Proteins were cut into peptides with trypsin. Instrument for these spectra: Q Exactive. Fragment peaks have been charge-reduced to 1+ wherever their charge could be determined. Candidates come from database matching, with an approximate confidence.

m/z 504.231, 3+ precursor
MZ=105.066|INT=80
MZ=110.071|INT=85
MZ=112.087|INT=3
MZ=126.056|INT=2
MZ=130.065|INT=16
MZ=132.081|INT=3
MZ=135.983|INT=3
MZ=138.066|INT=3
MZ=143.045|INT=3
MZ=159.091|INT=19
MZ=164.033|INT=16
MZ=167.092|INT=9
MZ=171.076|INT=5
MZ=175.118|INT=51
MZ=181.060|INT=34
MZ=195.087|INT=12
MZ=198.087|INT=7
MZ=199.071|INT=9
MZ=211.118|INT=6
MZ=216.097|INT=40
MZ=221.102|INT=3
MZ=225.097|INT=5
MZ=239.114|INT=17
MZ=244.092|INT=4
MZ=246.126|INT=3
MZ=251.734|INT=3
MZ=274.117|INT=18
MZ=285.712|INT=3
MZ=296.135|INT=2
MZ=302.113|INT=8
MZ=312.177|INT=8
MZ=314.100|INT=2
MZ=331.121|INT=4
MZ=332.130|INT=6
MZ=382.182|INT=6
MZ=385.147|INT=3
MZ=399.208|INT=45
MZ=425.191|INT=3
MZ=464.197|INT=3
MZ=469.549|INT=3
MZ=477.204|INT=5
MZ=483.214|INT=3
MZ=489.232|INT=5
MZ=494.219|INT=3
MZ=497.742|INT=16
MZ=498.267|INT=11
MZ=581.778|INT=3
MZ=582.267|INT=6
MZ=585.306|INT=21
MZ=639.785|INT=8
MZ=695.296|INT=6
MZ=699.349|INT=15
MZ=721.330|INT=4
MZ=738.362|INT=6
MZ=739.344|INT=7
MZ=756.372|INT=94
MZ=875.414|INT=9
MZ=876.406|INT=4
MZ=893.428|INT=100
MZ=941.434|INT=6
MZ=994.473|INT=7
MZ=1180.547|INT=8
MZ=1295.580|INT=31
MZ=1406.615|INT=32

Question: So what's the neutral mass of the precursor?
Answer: Take the m/z, subtract 1.00728, multiply what remains by 3, and you get 1509.671 Da.

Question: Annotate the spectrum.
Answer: 175.118 -> y1 +R, 312.177 -> y2 +H, 399.208 -> y3 +S, 585.306 -> y5 +SV, 699.349 -> y6 +N, 756.372 -> y7 +G, 893.428 -> y8 +H, 994.473 -> y9 +T, 497.742 -> y9^2+, 1180.547 -> y10 +W, 1295.580 -> y11 +D, 216.097 -> b2 +SQ, 331.121 -> b3 +D, 382.182 -> y3-NH3, 738.362 -> y7-H2O, 739.344 -> y7-NH3, 875.414 -> y8-H2O, 876.406 -> y8-NH3, 489.232 -> y9-NH3^2+, 581.778 -> y10-H2O^2+, 582.267 -> y10-NH3^2+, 639.785 -> y11-NH3^2+, 1406.615 -> y12-NH3, 198.087 -> b2-H2O, 199.071 -> b2-NH3, 314.100 -> b3-NH3, 167.092 -> int HG-CO, 195.087 -> int HG, 211.118 -> int TH-CO, 221.102 -> int TH-H2O, 225.097 -> int SH, 239.114 -> int TH, 244.092 -> int QD, 274.117 -> int DW-CO, 296.135 -> int THG, 302.113 -> int DW, 425.191 -> int WTH, 110.071 -> H immonium, 112.087 -> R-NH3 immonium, 159.091 -> W immonium

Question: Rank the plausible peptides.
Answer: {"SQDWTHGNSVSHR": 0.99}

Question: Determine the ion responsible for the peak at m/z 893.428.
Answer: The ion observed at m/z 893.428 is y8. It represents the last 8 residues (HGNSVSHR), charge 1+.

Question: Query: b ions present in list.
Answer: b2 and b3.

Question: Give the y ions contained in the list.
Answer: y1, y2, y3, y5, y6, y7, y8, y9, y10 and y11.

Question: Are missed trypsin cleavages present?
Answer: No, none.